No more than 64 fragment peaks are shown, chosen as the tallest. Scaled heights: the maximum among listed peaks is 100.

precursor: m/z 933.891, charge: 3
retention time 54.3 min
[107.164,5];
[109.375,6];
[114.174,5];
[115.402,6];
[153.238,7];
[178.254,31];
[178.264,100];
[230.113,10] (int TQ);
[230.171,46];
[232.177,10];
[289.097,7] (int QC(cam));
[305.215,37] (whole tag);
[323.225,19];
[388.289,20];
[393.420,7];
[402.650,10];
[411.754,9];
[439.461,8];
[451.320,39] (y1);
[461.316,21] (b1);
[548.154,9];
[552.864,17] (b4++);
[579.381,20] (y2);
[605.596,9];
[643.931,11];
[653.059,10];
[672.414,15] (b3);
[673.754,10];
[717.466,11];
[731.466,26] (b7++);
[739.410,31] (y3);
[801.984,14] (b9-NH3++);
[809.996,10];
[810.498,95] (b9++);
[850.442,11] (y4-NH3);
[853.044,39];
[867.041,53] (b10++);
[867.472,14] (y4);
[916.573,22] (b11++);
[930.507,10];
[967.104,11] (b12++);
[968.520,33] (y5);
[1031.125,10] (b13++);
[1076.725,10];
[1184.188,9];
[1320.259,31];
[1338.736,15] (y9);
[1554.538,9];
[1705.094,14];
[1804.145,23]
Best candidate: (tmtpro)-RPNK(tmtpro)PLFTGLVTQC(cam)QK(tmtpro) [99%]
PTMs: a TMTpro tag on the N-terminus, a TMTpro tag on K4, carbamidomethylation on C14 and a TMTpro tag on K16
Chemical formula: C107[13C]21H214N28[15N]6O32S
Monoisotopic mass: 2798.6411 Da
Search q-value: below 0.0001
Organism: Mus musculus
Observed mass: 2798.651 Da
Stretches of unproven order: P2-N3, P5-F7, T8-G9

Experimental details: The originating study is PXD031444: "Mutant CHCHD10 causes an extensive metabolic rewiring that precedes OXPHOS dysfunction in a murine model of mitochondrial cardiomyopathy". This sample is of Mus musculus origin. The protease used was trypsin. Acquired on Orbitrap Fusion Lumos with HCD.